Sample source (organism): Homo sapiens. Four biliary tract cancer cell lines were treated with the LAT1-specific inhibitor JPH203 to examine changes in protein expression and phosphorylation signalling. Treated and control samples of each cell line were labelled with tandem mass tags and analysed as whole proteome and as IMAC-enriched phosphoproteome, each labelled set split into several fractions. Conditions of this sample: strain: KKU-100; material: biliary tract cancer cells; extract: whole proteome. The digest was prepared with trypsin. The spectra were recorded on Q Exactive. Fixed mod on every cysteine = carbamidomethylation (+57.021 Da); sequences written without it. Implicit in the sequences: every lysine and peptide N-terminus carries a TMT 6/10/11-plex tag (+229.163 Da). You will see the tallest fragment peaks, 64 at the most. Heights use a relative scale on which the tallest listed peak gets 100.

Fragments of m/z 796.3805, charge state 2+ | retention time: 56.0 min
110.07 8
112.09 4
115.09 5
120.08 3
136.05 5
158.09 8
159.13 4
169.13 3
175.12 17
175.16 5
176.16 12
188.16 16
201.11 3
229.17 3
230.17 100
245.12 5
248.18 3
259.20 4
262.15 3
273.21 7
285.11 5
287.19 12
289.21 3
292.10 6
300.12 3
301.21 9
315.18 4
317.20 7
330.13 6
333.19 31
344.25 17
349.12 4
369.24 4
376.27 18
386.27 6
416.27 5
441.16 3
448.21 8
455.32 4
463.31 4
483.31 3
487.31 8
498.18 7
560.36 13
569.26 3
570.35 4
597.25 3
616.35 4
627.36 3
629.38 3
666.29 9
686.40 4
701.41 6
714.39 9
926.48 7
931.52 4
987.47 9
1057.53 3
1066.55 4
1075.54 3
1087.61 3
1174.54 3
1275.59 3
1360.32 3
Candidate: GPVSGSPDSMN(+0.98)ASR
Certainty: 0.99
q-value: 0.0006 | Source protein: Inhibitor of nuclear factor kappa-B kinase subunit beta (IKBKB, O14920) | Observed mass: 1590.746 Da
Fragment assignments:
175.12 y1
262.15 y2
333.19 y3
448.21 y4
666.29 y6
287.19 b1
483.31 b3
570.35 b4
627.36 b5
714.39 b6
926.48 b8
158.09 y1-NH3
245.12 y2-NH3
315.18 y3-H2O
259.20 a1
455.32 a3
686.40 a6
300.12 SPD internal
112.09 immonium R-NH3
230.17 cleaved tag